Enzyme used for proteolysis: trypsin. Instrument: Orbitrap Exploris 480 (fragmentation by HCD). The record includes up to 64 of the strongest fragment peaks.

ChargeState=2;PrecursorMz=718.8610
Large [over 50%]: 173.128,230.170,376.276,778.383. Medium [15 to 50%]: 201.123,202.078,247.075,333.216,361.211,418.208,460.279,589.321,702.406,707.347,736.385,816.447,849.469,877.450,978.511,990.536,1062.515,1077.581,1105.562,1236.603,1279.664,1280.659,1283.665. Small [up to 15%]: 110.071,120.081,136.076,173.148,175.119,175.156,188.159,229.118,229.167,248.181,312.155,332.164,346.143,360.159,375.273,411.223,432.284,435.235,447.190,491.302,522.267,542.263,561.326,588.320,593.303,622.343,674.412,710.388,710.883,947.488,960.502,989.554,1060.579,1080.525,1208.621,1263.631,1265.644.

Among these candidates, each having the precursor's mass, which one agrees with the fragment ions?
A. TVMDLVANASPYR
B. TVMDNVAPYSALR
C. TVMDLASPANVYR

Choose A, TVMDLVANASPYR.

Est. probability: 0.99
Peak annotations: 136.076 -> Imm-Y; 173.128 -> a2; 175.119 -> y1; 201.123 -> b2; 332.164 -> b3; 346.143 -> internal VMD; 360.159 -> internal MDL; 418.208 -> y3-NH3; 435.235 -> y3; 447.190 -> b4; 522.267 -> y4; 542.263 -> b5-H2O; 593.303 -> y5; 707.347 -> y6; 778.383 -> y7; 877.450 -> y8; 990.536 -> y9; 1105.562 -> y10; 1236.603 -> y11